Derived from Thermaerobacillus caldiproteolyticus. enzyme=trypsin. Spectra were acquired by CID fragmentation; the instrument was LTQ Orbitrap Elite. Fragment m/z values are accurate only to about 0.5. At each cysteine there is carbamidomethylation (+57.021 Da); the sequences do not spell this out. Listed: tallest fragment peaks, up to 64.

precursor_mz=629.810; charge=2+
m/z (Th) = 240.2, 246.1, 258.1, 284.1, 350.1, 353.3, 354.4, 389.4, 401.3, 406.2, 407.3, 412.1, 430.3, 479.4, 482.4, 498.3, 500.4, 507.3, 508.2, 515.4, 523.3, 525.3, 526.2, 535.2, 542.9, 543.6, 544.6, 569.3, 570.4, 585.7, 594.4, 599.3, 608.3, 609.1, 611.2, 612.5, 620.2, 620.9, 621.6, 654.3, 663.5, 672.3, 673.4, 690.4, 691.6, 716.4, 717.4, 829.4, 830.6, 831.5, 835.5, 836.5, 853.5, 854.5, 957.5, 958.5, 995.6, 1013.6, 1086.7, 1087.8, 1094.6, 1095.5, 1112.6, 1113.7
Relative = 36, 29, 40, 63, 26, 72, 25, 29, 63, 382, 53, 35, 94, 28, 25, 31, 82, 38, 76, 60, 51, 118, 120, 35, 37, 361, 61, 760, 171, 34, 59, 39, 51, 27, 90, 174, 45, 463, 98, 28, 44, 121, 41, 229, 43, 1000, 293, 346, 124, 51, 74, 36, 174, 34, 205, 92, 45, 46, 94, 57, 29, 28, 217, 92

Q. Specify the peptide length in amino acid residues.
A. 10 residues.

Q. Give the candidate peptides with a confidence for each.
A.
- ATEQLFYCVK (prob. 99%)

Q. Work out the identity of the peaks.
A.
- y2+, 246.1
- y3+, 406.2
- y3+ iso1, 407.3
- b4+, 430.3
- y7++, 479.4
- b5-H2O+, 525.3
- b5-NH3+, 526.2
- y8++ or b5+, 543.6
- y4+, 569.3
- y4+ iso1, 570.4
- y9++, 594.4
- prec-H2O++, 620.9
- b6-H2O+, 672.3
- b6+, 690.4
- b6+ iso1, 691.6
- y5+, 716.4
- y5+ iso1, 717.4
- y6+, 829.4
- y6+ iso1, 830.6
- b7-H2O+, 835.5
- b7+, 853.5
- b7+ iso1, 854.5
- y7+, 957.5
- y7+ iso1, 958.5
- b8-H2O+, 995.6
- b8+, 1013.6
- y8+, 1086.7
- y8+ iso1, 1087.8
- b9-H2O+, 1094.6
- b9+, 1112.6
- b9+ iso1, 1113.7

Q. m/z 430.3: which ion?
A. m/z 430.3 is b4+: the first 4 residues (ATEQ), charge 1+.

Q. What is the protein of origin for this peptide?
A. Rv2525c-like glycoside hydrolase-like domain-containing protein (HNR31_000955, A0A7V9Z5A9), residues 14 to 23.

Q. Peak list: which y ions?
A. y2, y3, y4, y5, y6, y7, y8 and y9.

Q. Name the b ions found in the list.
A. b4, b6, b7, b8 and b9.